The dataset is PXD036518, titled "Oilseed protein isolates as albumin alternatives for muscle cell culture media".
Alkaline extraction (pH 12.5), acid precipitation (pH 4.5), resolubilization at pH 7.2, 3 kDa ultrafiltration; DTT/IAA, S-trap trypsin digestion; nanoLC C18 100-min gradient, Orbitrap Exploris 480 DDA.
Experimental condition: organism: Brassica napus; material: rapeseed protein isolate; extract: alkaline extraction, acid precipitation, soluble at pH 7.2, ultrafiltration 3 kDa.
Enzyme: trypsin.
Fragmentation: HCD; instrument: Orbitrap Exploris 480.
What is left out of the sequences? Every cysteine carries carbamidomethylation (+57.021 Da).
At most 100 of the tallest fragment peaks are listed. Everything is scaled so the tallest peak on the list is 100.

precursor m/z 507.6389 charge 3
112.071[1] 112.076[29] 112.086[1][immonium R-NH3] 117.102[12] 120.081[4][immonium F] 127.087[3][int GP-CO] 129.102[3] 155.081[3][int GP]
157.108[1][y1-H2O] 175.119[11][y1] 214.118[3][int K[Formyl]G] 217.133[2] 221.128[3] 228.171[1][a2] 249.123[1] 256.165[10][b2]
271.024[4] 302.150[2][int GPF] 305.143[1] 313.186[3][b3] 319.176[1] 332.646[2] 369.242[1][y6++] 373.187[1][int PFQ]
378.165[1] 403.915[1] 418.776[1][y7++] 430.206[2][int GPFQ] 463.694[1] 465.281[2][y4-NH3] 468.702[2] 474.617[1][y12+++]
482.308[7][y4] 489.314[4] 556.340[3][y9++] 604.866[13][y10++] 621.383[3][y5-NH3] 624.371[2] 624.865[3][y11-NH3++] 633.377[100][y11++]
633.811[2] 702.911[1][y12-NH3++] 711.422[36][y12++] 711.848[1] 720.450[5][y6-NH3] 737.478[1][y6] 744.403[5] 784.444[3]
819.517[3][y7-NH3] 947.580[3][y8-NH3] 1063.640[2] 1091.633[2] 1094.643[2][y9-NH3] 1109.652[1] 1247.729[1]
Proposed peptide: VK[Formyl]GPFQVVRPPLR, probable, 90%
Formula: C71H117N21O16
Monoisotopic mass: 1519.8987 Da
Matched intensity: 72%
Observed mass: 1519.895 Da
Order taken from the database: F5-Q6, V8-R9, P10-L12